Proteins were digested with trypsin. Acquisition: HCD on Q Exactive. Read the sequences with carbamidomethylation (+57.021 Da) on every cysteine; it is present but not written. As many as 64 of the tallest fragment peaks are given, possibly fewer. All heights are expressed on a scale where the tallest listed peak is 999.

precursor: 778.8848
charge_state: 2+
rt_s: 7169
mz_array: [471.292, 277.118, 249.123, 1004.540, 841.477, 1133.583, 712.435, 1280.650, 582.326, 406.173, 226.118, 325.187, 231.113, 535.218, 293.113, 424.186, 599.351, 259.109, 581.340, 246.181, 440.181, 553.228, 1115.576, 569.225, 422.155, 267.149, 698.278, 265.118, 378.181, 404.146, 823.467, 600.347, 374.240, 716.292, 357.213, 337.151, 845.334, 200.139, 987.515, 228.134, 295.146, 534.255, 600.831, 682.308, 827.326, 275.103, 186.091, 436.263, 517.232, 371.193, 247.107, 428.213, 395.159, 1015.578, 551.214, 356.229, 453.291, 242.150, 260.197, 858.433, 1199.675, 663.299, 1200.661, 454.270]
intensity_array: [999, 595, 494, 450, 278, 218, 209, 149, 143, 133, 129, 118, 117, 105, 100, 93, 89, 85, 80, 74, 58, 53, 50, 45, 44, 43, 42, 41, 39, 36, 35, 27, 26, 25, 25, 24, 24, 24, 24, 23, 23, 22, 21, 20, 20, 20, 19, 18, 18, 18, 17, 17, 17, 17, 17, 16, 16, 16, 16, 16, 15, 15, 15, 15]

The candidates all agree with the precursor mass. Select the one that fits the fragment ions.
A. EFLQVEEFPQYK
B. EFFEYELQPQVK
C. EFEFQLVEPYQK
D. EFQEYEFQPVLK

EFFEYELQPQVK, option B. Per candidate, the matched b and y ions number 2 for A, 14 for B, 4 for C and 3 for D.

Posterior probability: 99%
Identified fragments: 200.14: int. QV-CO | 226.12: int. QP | 228.13: int. QV | 242.15: int. LQ | 246.18: y2 | 249.12: a2 | 259.11: b2-H2O | 265.12: int. EY-CO | 267.15: int. FF-CO | 275.10: int. EY-H2O | 277.12: b2 | 293.11: int. EY | 295.15: int. FF | 325.19: int. PQV | 356.23: y3-H2O | 357.21: y3-NH3 | 371.19: int. ELQ | 374.24: y3 | 404.15: int. EYE-H2O | 406.17: b3-H2O | 422.16: int. EYE | 424.19: b3 | 440.18: int. FEY | 454.27: y4-NH3 | 471.29: y4 | 534.26: int. YELQ | 535.22: b4-H2O | 553.23: b4 | 569.23: int. FEYE | 582.33: y5-NH3 | 599.35: y5 | 698.28: b5-H2O | 712.44: y6 | 716.29: b5 | 823.47: y7-H2O | 827.33: b6-H2O | 841.48: y7 | 845.33: b6 | 987.52: y8-NH3 | 1004.54: y8 | 1115.58: y9-H2O | 1133.58: y9 | 1280.65: y10